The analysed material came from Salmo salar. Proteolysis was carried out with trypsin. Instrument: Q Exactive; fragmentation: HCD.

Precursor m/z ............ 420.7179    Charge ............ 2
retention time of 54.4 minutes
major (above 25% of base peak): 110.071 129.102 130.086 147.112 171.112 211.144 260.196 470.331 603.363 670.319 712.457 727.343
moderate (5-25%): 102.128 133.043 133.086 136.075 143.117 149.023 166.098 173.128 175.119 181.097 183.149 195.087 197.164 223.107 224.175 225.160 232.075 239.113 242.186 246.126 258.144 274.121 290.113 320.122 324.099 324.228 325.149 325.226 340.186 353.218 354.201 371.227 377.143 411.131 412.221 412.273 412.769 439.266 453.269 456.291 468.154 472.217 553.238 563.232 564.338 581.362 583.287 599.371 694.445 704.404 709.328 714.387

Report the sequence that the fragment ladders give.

For precursor m/z 420.7179 and charge 2+: neutral mass 839.421 Da.

y ladder, starting at 19.018 for water plus a proton, read from the C-terminus:
y1 147.112: +128.094 = K
y2 260.196: +113.084 = L/I
y4 583.287: +323.091 = a gap, perhaps C(+57.02) + Y
y5 670.319: +87.032 = S
y6 727.343: +57.024 = G
Mass difference, last y ion to MH+: 113.09 = L/I

b ions, from the N-terminus, starting at a proton (1.007):
b2 171.112: +170.105 = a gap, perhaps A + V, or G + L/I
b3 258.144: +87.032 = S

These singly charged ions give only part of the sequence: LGS[323.091]LK. L is written for L/I.

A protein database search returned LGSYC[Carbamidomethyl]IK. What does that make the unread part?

323.091: YC[Carbamidomethyl], 323.094 by calculation
Peptide mass: 839.421 Da (calculated).

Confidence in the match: 98%
Labelled peaks: {"147.112": "y1", "260.196": "y2", "583.287": "y4", "670.319": "y5", "727.343": "y6", "171.112": "b2", "258.144": "b3", "129.102": "y1-H2O", "130.086": "y1-NH3", "709.328": "y6-H2O", "563.232": "b5-H2O", "143.117": "a2", "411.131": "int SYC[Carbamidomethyl]", "468.154": "int GSYC[Carbamidomethyl]", "133.043": "Imm-C(cam)", "136.075": "Imm-Y"}
Further peaks fit a co-eluting peptide: KLEPLIK (2+), giving b2 242.186, b3 371.227, y4 470.331, b5 581.362, y5 599.371, b6 694.445, y6 712.457